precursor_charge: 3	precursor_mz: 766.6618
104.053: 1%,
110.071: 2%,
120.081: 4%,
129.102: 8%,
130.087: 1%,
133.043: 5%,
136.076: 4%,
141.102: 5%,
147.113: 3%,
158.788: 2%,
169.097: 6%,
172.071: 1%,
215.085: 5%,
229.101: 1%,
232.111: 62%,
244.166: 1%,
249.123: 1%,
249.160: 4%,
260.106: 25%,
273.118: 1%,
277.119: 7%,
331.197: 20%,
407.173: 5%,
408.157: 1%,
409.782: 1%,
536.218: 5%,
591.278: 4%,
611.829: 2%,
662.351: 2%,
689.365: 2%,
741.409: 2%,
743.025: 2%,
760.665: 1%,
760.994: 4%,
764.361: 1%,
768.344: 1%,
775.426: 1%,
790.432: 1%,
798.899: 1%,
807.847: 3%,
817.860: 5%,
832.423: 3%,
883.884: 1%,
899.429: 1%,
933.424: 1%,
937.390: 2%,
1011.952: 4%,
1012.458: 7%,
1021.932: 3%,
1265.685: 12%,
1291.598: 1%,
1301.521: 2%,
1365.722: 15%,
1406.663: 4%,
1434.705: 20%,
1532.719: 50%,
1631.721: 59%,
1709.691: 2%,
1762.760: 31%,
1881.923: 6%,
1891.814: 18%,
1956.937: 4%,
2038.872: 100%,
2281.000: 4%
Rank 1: C[Carbamidomethyl]VFEMPNEN[Deamidated]DKLNDMEPSK
Estimated probability: 70%
Could also be: C[Carbamidomethyl]VFEMPN[Deamidated]ENDKLNDMEPSK (20%); C[Carbamidomethyl]VFEMPNENDKLN[Deamidated]DMEPSK (5%)
Same sequence; the site is what is uncertain.
Taxon: Homo sapiens | Measured neutral mass: 2296.964 Da
Ion assignments (top candidate):
104.053: 1% immonium M,
110.071: 2% n/a,
120.081: 4% immonium F,
129.102: 8% y1-H2O,
130.087: 1% y1-NH3,
133.043: 5% a1,
136.076: 4% n/a,
141.102: 5% n/a,
147.113: 3% y1,
158.788: 2% n/a,
169.097: 6% n/a,
172.071: 1% n/a,
215.085: 5% n/a,
229.101: 1% internal MP,
232.111: 62% a2,
244.166: 1% n/a,
249.123: 1% internal FE-CO,
249.160: 4% n/a,
260.106: 25% b2,
273.118: 1% n/a,
277.119: 7% internal FE,
331.197: 20% y3,
407.173: 5% b3,
408.157: 1% internal FEM,
409.782: 1% n/a,
536.218: 5% b4,
591.278: 4% y5,
611.829: 2% n/a,
662.351: 2% n/a,
689.365: 2% n/a,
741.409: 2% n/a,
743.025: 2% n/a,
760.665: 1% prec-H2O^3+,
760.994: 4% prec-NH3^3+,
764.361: 1% n/a,
768.344: 1% n/a,
775.426: 1% n/a,
790.432: 1% n/a,
798.899: 1% n/a,
807.847: 3% y14-NH3^2+,
817.860: 5% n/a,
832.423: 3% n/a,
883.884: 1% n/a,
899.429: 1% n/a,
933.424: 1% y8,
937.390: 2% y16-H2O^2+,
1011.952: 4% n/a,
1012.458: 7% n/a,
1021.932: 3% n/a,
1265.685: 12% n/a,
1291.598: 1% y11,
1301.521: 2% n/a,
1365.722: 15% n/a,
1406.663: 4% n/a,
1434.705: 20% n/a,
1532.719: 50% n/a,
1631.721: 59% y14,
1709.691: 2% n/a,
1762.760: 31% y15,
1881.923: 6% n/a,
1891.814: 18% y16,
1956.937: 4% n/a,
2038.872: 100% y17,
2281.000: 4% n/a

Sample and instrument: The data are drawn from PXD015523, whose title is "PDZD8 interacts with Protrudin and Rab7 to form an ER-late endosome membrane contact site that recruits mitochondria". This one is from Homo sapiens. Conditions of this sample: strain: HCT116; material: cells; treatment: DSP crosslinking; extract: immunoprecipitation, on-bead tryptic digest. Protein cleavage by trypsin. These spectra were measured on Q Exactive Plus. The software merged each recognised isotope cluster into one peak at charge 1.